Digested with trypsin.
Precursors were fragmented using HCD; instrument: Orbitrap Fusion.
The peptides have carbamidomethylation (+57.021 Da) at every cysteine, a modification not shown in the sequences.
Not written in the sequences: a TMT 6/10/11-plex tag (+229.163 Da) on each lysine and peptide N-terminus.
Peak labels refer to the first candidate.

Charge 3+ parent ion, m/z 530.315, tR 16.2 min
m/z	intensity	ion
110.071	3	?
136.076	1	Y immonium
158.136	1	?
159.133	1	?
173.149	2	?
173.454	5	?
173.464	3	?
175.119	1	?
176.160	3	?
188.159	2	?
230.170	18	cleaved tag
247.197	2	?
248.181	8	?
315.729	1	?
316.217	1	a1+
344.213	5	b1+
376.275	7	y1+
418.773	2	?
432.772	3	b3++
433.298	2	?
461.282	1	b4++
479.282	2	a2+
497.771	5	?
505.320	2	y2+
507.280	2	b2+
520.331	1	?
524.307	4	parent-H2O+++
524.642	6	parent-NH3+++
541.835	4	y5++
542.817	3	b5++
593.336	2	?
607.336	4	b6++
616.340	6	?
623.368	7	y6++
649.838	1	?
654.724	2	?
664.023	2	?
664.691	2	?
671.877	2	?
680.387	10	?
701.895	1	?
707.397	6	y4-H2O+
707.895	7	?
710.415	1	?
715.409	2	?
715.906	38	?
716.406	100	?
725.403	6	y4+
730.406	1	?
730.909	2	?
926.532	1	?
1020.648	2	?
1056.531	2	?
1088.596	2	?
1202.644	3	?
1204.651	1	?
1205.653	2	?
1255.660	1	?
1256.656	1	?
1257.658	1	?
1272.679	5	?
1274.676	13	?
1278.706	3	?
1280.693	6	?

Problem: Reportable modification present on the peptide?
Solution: No, none.

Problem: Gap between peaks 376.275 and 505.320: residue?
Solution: The gap amounts to 129.045; the matching residue is glutamate (E) at residue mass 129.043.

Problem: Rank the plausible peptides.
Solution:
* NYKGYEK, secure

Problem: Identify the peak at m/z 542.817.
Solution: m/z 542.817 is b5++: the first 5 residues (NYKGY), charge 2+.

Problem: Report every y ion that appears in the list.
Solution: y1, y2, y4, y5 and y6.

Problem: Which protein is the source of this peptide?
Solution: LIM and SH3 domain protein 1 (LASP1, Q14847), residues 43 to 49 (shared; other genes: 1).